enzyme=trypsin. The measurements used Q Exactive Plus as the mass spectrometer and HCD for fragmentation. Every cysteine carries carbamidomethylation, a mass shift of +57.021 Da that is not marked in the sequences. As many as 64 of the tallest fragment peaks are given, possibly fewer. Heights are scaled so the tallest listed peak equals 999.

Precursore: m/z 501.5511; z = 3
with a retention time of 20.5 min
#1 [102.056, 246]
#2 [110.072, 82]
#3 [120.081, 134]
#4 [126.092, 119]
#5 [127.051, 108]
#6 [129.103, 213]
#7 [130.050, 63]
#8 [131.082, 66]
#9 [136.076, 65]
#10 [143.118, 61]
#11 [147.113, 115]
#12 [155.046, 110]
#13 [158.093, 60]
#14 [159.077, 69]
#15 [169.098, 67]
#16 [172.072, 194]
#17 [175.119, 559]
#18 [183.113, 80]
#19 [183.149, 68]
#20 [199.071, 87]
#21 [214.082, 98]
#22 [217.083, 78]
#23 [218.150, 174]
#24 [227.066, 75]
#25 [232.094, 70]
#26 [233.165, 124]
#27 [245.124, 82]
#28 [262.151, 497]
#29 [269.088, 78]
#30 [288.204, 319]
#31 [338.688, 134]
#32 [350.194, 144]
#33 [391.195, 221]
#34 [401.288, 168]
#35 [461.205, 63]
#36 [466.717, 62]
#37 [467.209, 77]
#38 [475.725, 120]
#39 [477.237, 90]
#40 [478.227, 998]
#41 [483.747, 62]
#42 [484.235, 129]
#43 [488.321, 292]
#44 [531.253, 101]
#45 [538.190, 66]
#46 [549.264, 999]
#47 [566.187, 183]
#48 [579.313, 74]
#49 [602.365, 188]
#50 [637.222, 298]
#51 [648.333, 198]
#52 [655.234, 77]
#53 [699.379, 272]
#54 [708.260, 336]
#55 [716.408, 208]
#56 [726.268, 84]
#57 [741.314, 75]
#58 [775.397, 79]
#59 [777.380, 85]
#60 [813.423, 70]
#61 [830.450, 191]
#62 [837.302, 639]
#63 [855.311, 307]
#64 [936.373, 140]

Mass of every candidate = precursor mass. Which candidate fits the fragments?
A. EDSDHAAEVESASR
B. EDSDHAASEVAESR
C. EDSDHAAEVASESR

(C)

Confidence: 99%
Fragment annotation:
- a1, 102.06
- Imm-H, 110.07
- int. AS-28, 131.08
- y1-17, 158.09
- int. AS, 159.08
- y1, 175.12
- a2, 217.08
- b2-18, 227.07
- y2-17, 245.12
- y2, 262.15
- y3, 391.20
- y4-17, 461.21
- y4, 478.23
- y5-18, 531.25
- y5, 549.26
- b5-18, 566.19
- b6-18, 637.22
- y6, 648.33
- b6, 655.23
- b7-18, 708.26
- b7, 726.27
- y7, 777.38
- b8-18, 837.30
- b8, 855.31
- b9-18, 936.37